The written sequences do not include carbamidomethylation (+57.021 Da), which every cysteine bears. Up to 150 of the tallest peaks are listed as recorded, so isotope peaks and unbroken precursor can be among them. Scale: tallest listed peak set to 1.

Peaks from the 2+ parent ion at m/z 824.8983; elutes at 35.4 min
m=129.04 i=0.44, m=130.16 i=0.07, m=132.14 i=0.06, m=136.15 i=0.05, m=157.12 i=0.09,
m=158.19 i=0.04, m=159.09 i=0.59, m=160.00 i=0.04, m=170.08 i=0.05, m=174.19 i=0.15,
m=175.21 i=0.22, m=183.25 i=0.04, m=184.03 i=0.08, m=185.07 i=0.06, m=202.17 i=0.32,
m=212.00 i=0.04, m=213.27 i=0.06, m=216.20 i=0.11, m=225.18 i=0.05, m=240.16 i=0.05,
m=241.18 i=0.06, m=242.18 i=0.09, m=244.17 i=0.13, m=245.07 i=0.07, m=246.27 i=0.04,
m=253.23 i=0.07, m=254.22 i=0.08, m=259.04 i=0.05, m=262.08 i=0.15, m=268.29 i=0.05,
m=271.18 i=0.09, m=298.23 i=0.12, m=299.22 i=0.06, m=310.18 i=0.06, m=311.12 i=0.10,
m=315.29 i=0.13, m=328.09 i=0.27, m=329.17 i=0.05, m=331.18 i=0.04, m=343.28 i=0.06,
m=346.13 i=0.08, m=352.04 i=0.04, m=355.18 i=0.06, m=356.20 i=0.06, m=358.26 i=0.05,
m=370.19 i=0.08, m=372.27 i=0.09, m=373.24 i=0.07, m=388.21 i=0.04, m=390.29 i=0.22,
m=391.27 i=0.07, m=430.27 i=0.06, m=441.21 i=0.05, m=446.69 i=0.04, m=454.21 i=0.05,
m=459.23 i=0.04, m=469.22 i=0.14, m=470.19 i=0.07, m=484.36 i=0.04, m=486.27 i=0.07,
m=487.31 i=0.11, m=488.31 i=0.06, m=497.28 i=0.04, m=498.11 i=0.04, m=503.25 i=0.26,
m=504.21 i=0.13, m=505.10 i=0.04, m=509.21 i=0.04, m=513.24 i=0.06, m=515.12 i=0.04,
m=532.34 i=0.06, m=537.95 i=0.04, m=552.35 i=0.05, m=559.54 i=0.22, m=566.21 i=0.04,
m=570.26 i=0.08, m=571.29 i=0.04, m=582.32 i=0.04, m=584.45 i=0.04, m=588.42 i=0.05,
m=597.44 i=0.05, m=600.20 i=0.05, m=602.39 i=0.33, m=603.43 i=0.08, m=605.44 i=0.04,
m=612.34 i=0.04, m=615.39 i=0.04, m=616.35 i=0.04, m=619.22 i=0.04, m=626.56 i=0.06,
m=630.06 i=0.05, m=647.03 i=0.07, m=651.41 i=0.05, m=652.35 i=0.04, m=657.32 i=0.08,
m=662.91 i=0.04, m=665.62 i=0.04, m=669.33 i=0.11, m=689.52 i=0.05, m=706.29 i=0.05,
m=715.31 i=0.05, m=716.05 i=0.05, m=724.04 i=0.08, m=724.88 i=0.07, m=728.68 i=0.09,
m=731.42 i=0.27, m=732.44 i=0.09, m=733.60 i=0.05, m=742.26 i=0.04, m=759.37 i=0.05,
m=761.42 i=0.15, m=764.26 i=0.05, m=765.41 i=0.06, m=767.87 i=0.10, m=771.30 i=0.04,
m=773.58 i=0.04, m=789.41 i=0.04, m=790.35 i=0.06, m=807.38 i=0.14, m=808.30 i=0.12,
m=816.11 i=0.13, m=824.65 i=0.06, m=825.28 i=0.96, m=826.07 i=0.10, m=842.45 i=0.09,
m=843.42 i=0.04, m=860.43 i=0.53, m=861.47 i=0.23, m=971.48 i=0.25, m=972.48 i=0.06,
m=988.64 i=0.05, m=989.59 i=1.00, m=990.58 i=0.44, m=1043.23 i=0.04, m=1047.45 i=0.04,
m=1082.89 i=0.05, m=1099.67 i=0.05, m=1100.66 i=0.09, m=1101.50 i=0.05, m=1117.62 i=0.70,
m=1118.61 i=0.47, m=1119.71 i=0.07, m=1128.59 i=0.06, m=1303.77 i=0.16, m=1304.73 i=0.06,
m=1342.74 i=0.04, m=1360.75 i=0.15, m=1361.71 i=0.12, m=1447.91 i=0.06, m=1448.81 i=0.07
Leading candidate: NSSGWKEEEVLQSR
Confidence: firm, 99%
Modifications: none
Monoisotopic mass: 1647.7853 Da
Precursor mass error: -1.9 ppm
Explained intensity: 54%
Organism: Homo sapiens
Peak identities: 989.59 y_8, 1117.62 y_9, 159.09 immonium W, 860.43 y_7, 1118.61 y_9+i, 990.58 y_8+i, 602.39 y_5, 202.17 b_2, 328.09 b_4-H2O, 731.42 y_6, 503.25 y_4, 971.48 y_8-H2O, 861.47 y_7+i, 175.21 y_1, 390.29 y_3, 559.54 y_9²⁺, 1303.77 y_10, 1360.75 y_11, 262.08 y_2, 761.42 a_7, 174.19 a_2, 816.11 precursor-H2O²⁺, 244.17 y_2-H2O, 1361.71 y_11+i, 767.87 y_13²⁺, 271.18 b_3-H2O, 732.44 y_6+i, 372.27 y_3-H2O, 1100.66 y_9-NH3, 842.45 y_7-H2O, 157.12 y_1-H2O, 184.03 b_2-H2O, 346.13 b_4, 603.43 y_5+i, 391.27 y_3+i, 532.34 b_5, 1304.73 y_10+i, 1128.59 b_10-H2O, 1099.67 y_9-H2O, 1101.50 y_9-NH3+i, 771.30 b_7-H2O, 1047.45 b_9, 789.41 b_7, 1342.74 y_11-H2O

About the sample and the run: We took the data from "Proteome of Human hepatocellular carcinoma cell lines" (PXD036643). The sample is from Homo sapiens. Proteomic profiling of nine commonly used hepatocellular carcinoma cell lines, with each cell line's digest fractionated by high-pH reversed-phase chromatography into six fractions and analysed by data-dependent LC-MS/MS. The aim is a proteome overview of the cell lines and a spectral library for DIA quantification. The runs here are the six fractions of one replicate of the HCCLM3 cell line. Recorded for this sample: run type: fraction series; strain: HCCLM3; material: cultured cells; health: hepatocellular carcinoma; medium: DMEM with 10% fetal bovine serum; extract: whole-cell lysate tryptic peptides, high-pH reversed-phase fractionated; fraction: 2. Protease: trypsin. Which instrument and fragmentation? Q Exactive HF and HCD. The fragment scans are low resolution (about ±0.5 m/z).